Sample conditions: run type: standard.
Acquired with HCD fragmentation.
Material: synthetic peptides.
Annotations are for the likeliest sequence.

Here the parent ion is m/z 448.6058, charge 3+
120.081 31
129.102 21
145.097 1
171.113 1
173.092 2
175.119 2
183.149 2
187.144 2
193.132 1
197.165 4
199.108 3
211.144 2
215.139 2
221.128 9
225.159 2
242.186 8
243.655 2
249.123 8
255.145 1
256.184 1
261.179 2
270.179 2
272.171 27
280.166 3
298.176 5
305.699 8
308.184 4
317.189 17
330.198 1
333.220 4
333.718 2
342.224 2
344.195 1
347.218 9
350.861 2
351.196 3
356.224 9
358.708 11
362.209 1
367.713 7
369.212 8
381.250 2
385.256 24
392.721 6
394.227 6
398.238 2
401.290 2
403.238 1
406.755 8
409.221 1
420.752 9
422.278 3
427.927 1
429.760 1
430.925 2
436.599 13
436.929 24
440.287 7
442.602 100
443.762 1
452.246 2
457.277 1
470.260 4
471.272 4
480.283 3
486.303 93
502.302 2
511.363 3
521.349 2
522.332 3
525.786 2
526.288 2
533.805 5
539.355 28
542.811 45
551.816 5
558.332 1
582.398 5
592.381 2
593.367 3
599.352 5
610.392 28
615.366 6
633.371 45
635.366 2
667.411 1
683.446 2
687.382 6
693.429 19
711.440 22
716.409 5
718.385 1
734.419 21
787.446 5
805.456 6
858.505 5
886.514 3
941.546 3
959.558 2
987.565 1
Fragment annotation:
y1 +R: 175.119
y2 +P: 272.171
y3 +I: 385.256
y3(2+): 193.132
y4 +T: 486.303
y4(2+): 243.655
y5 +F: 633.371
y5(2+): 317.189
y6 +T: 734.419
y6(2+): 367.713
y7 +A: 805.456
y10(2+) +PTV: 551.816
b2 +KI: 242.186
b4 +PT: 440.287
b5 +V: 539.355
b5(2+): 270.179
b6 +A: 610.392
b6(2+): 305.699
b7 +T: 711.440
b7(2+): 356.224
b8 +F: 858.505
b8(2+): 429.760
b9 +T: 959.558
b9(2+): 480.283
y2-NH3: 255.145
y5-H2O: 615.366
y5-H2O(2+): 308.184
y6-H2O: 716.409
y6-H2O(2+): 358.708
y7-H2O: 787.446
y7-H2O(2+): 394.227
y8-H2O: 886.514
y8-H2O(2+): 443.762
y9-H2O: 987.565
y10-H2O(2+): 542.811
y11-H2O(2+): 599.352
b2-NH3: 225.159
b4-H2O: 422.278
b5-H2O: 521.349
b5-NH3: 522.332
b5-H2O(2+): 261.179
b6-H2O: 592.381
b6-NH3: 593.367
b7-H2O: 693.429
b7-H2O(2+): 347.218
b8-H2O(2+): 420.752
b9-H2O: 941.546
b9-H2O(2+): 471.272
a5: 511.363
a6: 582.398
a7: 683.446
parent-H2O(3+): 442.602
internal AT-CO: 145.097
internal VA: 171.113
internal AT: 173.092
internal IP-CO: 183.149
internal TI-CO: 187.144
internal PT: 199.108
internal IP: 211.144
internal TI: 215.139
internal TF-CO: 221.128
internal TF: 249.123
internal PTV-H2O: 280.166
internal PTV: 298.176
internal FTI-H2O: 344.195
internal FTI: 362.209
internal PTVA: 369.212
internal PTVAT: 470.260
imm F: 120.081
Call: KIPTVATFTIPR [confident, 99%]
Modified residues: none | Calculated mass: 1342.7973 Da | Residues the ladder does not order: K1-I2, P3-T4